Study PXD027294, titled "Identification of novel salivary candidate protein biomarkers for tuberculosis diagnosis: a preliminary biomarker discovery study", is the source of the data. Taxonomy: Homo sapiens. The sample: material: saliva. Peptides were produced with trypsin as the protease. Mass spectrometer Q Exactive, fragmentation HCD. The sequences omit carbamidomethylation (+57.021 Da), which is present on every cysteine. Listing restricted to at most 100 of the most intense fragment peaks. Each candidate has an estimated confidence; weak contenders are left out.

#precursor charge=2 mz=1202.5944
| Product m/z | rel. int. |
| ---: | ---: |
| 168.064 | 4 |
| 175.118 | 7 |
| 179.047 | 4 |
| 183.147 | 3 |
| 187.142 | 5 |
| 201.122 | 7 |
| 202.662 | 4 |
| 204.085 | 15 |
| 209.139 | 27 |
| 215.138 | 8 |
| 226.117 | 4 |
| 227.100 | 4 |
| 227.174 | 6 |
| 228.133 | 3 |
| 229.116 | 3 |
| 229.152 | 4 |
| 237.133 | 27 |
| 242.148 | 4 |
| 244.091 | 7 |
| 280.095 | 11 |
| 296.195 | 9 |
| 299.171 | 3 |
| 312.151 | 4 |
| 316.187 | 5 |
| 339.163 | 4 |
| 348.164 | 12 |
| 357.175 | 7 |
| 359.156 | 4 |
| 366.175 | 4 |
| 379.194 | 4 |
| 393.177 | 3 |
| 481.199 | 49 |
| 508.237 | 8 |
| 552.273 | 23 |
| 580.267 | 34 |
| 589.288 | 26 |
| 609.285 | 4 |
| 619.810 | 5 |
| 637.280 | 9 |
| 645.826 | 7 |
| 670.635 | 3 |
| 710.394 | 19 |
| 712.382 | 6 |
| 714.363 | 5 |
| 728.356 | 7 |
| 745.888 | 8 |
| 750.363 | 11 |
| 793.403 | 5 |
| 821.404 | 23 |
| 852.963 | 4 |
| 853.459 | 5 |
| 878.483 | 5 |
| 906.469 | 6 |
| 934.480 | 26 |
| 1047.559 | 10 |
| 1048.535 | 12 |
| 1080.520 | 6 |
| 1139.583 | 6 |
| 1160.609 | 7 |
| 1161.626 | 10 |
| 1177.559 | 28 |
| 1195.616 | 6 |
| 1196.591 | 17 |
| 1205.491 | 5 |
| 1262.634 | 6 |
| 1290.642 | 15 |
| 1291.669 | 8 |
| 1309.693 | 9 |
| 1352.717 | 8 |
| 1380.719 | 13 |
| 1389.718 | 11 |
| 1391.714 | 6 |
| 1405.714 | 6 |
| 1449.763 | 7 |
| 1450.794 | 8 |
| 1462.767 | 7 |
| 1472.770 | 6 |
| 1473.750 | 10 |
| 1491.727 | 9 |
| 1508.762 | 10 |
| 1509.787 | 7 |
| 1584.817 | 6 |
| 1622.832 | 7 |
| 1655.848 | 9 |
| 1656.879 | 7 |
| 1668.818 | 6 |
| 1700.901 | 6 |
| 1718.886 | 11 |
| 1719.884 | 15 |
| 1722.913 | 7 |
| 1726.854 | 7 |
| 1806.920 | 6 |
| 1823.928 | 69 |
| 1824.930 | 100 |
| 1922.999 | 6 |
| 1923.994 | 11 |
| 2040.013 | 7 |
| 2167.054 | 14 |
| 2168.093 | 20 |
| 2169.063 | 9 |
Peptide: HVEDVPAFQALGSLNDLQFFR at M+1
Reliability: strong, 90%
Mods: none
Molecular formula: C110H163N29O32
Monoisotopic mass: 2402.2019 Da
Share of listed intensity explained: 48%
Backbone bonds with an ion: 14 of 20
Order not shown by the fragments: H1-V2, S13-D16, Q18-F20
Fragment annotation:
m/z 175.118: y1
m/z 209.139: a2
m/z 237.133: b2
m/z 242.148: ALG internal
m/z 312.151: DVP internal
m/z 348.164: b3-H2O
m/z 357.175: DLQ internal
m/z 366.175: b3
m/z 481.199: b4
m/z 552.273: a5
m/z 580.267: b5
m/z 710.394: y5
m/z 745.888: y13-H2O(2+)
m/z 1139.583: y9
m/z 1196.591: y10
m/z 1291.669: y11-H2O
m/z 1309.693: y11
m/z 1380.719: y12
m/z 1491.727: y13-NH3
m/z 1508.762: y13
m/z 1655.848: y14
m/z 1726.854: y15
m/z 1806.920: b17
m/z 1823.928: y16
m/z 1824.930: y16+i
m/z 1922.999: y17
m/z 1923.994: y17+i
m/z 2167.054: y19